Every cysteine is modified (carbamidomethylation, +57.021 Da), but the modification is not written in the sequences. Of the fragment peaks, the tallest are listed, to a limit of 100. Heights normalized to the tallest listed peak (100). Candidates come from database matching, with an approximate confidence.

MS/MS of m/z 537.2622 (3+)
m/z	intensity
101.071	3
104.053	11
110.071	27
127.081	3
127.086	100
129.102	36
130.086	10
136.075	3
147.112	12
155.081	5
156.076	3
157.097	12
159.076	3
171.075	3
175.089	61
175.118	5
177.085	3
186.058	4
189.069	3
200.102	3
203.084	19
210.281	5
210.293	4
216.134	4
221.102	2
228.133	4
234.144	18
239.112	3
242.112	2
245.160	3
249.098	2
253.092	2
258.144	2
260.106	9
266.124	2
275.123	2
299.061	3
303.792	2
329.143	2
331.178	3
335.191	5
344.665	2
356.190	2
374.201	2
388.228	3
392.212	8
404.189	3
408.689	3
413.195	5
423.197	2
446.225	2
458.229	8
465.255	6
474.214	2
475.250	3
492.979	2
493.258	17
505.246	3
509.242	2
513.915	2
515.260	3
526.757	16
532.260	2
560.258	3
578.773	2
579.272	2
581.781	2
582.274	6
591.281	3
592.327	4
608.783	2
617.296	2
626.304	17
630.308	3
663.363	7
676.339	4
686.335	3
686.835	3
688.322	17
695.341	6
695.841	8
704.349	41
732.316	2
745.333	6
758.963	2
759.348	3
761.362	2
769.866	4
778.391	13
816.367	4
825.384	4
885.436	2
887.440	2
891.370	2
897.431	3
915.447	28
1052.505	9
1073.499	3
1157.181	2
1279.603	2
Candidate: no reliable match
Neutral mass: 1608.765 Da

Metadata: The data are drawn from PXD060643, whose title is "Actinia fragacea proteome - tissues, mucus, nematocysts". The sample was sourced from Actinia fragacea. Experimental condition: extract: SDT buffer protein extract, trypsin digest. Enzymatic digestion was performed using trypsin. MS instrument: Q Exactive HF | fragmentation: HCD.